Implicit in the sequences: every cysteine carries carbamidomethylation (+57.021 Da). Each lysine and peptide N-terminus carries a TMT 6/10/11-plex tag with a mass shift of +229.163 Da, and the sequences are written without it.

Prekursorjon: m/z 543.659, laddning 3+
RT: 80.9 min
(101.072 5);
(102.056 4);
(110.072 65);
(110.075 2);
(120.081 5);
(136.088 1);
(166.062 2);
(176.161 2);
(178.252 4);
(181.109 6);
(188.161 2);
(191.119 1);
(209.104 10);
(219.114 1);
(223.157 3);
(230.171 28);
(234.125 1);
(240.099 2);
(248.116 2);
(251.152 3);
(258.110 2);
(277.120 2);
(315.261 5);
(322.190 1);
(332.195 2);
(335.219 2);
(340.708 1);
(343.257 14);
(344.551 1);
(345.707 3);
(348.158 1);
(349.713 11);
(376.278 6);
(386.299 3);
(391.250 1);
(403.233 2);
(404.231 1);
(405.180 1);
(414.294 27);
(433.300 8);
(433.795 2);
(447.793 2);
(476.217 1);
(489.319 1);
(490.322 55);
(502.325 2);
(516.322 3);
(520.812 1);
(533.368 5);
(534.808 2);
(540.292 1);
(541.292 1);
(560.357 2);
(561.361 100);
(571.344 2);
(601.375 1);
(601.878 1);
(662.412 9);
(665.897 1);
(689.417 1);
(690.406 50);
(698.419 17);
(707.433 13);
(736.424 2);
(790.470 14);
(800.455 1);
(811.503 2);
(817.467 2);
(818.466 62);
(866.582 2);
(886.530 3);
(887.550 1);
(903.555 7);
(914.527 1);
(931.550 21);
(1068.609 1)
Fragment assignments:
y(1) 376.278
y(2) 433.300
y(3) 490.322
y(5) 698.419
y(5)++ 349.713
y(6) 811.503
b(1) 343.257
b(2) 414.294
b(3) 561.361
b(4) 690.406
b(5) 818.466
b(6) 931.550
b(7) 1068.609
b(7)++ 534.808
b(5)-H2O 800.455
b(6)-NH3 914.527
a(1) 315.261
a(2) 386.299
a(3) 533.368
a(4) 662.412
a(5) 790.470
a(6) 903.555
int. HA-CO 181.109
int. AF-CO 191.119
int. HA 209.104
int. AF 219.114
int. LH-CO 223.157
int. EQ-H2O 240.099
int. LH 251.152
int. EQ 258.110
int. FE 277.120
int. LHA 322.190
int. AFE 348.158
int. FEQ 405.180
int. AFEQ 476.217
Q immonium 101.072
E immonium 102.056
H immonium 110.072
F immonium 120.081
intact tag 230.171
Putative peptide: LAFEQLHAGGK
Confidence in the match: very high
Modified residues: only the fixed ones; Elemental formula: C69[13C]8H123N17[15N]2O19; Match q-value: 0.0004; Source protein: DNA topoisomerase (ATP-hydrolyzing) (Dhaf_2676, B8FW90); Protein positions: 94-104; Taxon: Desulfitobacterium hafniense; Order not fixed by the main ion series: none

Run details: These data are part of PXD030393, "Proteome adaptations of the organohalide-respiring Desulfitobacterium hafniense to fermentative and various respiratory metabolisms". Taxonomy: Desulfitobacterium hafniense DCB-2. Experimental condition: strain: DCB-2; material: cells; extract: OFF-Gel peptide fraction; fraction: 09. Digest: trypsin. Acquisition: HCD on Orbitrap Fusion Lumos.